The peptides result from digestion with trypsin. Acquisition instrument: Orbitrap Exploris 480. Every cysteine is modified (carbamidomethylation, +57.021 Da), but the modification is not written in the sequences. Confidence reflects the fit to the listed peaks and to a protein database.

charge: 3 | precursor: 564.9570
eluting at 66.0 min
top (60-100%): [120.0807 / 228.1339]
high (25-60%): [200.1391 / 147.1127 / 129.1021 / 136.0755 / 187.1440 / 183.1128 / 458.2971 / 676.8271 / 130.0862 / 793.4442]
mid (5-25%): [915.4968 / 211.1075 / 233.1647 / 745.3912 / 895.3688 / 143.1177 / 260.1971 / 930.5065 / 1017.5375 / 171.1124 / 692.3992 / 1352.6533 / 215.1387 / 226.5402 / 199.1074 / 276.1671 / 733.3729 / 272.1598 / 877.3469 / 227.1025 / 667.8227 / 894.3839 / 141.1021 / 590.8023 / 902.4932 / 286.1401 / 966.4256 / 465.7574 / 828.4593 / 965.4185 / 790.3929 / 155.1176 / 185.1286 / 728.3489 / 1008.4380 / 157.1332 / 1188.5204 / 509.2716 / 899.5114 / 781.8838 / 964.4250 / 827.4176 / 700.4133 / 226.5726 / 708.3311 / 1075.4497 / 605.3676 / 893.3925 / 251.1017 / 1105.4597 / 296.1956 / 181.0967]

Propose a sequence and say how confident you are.
#1 INIGDYSHTSFPTIK: 99%

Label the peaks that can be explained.
- imm F, 120.0807
- y1-18, 129.1021
- y1-17, 130.0862
- imm Y, 136.0755
- int(IG-28), 143.1177
- y1, 147.1127
- int(IG), 171.1124
- int(PT-18), 181.0967
- int(TI-28), 187.1440
- int(PT), 199.1074
- a2, 200.1391
- b2-17, 211.1075
- int(TI), 215.1387
- b2, 228.1339
- int(YS), 251.1017
- y2, 260.1971
- int(IGD), 286.1401
- y4, 458.2971
- y8(2+), 465.7574
- y9(2+), 509.2716
- y10(2+), 590.8023
- y5, 605.3676
- y12-18(2+), 667.8227
- y12(2+), 676.8271
- y6, 692.3992
- b13-18(2+), 708.3311
- y13(2+), 733.3729
- y14-17(2+), 781.8838
- y14(2+), 790.3929
- y7, 793.4442
- y8, 930.5065
- y9, 1017.5375
- y12, 1352.6533

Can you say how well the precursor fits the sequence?
The theoretical m/z is 564.9579, which gives an error of -1.6 ppm.

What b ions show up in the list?
b2.

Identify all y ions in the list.
y1, y2, y4, y5, y6, y7, y8, y9, y10, y12, y13 and y14.

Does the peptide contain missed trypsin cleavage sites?
No site was missed.